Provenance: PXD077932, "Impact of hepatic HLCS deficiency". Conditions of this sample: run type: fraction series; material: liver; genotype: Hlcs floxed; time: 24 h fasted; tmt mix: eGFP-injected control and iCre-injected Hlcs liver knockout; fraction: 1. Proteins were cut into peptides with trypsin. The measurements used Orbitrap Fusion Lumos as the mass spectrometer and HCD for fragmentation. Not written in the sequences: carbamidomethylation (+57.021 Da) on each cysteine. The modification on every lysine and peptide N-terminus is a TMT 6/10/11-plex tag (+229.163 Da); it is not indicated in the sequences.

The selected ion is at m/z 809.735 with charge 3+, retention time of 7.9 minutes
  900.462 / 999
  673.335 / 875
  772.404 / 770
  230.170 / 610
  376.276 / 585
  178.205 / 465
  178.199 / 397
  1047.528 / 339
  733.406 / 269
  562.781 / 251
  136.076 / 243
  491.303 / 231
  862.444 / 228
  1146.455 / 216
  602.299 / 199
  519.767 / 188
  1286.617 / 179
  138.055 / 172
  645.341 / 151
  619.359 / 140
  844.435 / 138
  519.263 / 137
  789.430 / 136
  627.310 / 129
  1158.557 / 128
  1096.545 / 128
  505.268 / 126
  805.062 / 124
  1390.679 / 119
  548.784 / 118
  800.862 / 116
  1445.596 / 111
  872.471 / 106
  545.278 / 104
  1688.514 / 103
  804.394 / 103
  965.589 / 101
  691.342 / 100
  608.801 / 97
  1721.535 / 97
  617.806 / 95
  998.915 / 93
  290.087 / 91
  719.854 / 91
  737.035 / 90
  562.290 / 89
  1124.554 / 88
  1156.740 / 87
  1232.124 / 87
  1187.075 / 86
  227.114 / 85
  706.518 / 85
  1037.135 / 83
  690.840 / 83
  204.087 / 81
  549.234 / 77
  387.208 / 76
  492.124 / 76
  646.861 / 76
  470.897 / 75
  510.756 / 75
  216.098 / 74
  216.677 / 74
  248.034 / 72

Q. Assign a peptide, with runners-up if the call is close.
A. GEEGAVQHSQQGQENQDK - secure

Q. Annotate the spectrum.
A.
b7: 900.46
b5: 673.34
b6: 772.40
whole tag: 230.17
y1: 376.28
y7: 1047.53
y4: 733.41
b9²⁺: 562.78
y2: 491.30
y5: 862.44
b4: 602.30
y9-NH3: 1286.62
a5: 645.34
y3: 619.36
y5-H2O: 844.44
b8²⁺: 519.26
y8-NH3: 1158.56
y10: 1390.68
a7: 872.47
b3: 545.28
b11²⁺+i: 691.34
b10-H2O²⁺: 617.81
b9: 1124.55
b11²⁺: 690.84
b8-NH3²⁺: 510.76
SQ internal: 216.10

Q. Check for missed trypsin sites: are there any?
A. The peptide contains none.

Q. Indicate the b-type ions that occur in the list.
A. b3, b4, b5, b6, b7, b8, b9 and b11.

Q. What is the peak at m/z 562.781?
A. The peak at m/z 562.781 comes from b9²⁺, that is, the first 9 residues (GEEGAVQHS), charge 2+.

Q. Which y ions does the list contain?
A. y1, y2, y3, y4, y5, y7 and y10.